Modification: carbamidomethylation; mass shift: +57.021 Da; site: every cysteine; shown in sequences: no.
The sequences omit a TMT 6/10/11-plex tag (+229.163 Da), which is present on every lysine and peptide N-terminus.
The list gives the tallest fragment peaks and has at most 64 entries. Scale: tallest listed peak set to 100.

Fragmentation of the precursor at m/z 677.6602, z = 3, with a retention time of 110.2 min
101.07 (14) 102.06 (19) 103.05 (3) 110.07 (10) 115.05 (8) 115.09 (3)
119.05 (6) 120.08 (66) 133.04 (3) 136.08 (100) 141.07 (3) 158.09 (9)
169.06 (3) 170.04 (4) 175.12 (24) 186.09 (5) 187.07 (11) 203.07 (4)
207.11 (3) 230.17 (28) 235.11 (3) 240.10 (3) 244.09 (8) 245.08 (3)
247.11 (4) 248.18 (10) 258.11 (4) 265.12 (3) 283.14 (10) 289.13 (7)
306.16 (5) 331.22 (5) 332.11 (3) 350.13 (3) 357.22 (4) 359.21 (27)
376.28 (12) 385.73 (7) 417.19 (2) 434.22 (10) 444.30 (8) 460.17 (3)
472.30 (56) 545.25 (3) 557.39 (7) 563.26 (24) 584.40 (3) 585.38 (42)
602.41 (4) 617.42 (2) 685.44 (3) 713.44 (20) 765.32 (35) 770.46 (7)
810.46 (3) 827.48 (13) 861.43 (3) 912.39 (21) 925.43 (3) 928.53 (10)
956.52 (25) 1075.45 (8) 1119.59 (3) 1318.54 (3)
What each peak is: [(175.12, "y1"), (306.16, "y2"), (434.22, "y3"), (563.26, "y4"), (765.32, "y6"), (912.39, "y7"), (1075.45, "y8"), (1318.54, "y11"), (359.21, "b1"), (472.30, "b2"), (585.38, "b3"), (713.44, "b4"), (770.46, "b5"), (827.48, "b6"), (956.52, "b7"), (1119.59, "b8"), (158.09, "y1-NH3"), (289.13, "y2-NH3"), (417.19, "y3-NH3"), (545.25, "y4-H2O"), (810.46, "b6-NH3"), (331.22, "a1"), (444.30, "a2"), (557.39, "a3"), (685.44, "a4"), (928.53, "a7"), (115.05, "int. GG"), (169.06, "int. GE-H2O"), (186.09, "int. QG"), (187.07, "int. GE"), (203.07, "int. SD"), (207.11, "int. FS-CO"), (235.11, "int. FS"), (240.10, "int. EQ-H2O"), (244.09, "int. GGE"), (245.08, "int. DE"), (258.11, "int. EQ"), (332.11, "int. SDE"), (350.13, "int. GEY"), (460.17, "int. SDEQ"), (101.07, "Imm-Q"), (102.06, "Imm-E"), (120.08, "Imm-F"), (136.08, "Imm-Y"), (230.17, "whole tag")]
Candidate: ELIQGGEYFSDEQMR
Estimated probability: 0.99
Chemical formula: C85[13C]4H136N21[15N]O30S | Theoretical neutral mass: 2029.9618 Da | Precursor mass error: -1.5 ppm | Share of listed intensity explained: 87% | Bonds covered: 13 of 14 | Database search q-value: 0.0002 | Source protein: Coiled-coil domain-containing protein 97 (Ccdc97, Q9DBT3) | Position in protein: 164-178 | Observed mass: 2029.959 Da | Order taken from the database: S10-D11

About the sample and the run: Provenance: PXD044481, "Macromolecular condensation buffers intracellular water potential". The biological source of the sample is Mus musculus. Experimental condition: material: primary lung fibroblasts; tmt channels: control, hypoosmotic, hyperosmotic, low temperature, high temperature (duplicates) mixed in one run. Cleaved with trypsin. Instrument: Q Exactive; fragmentation: HCD.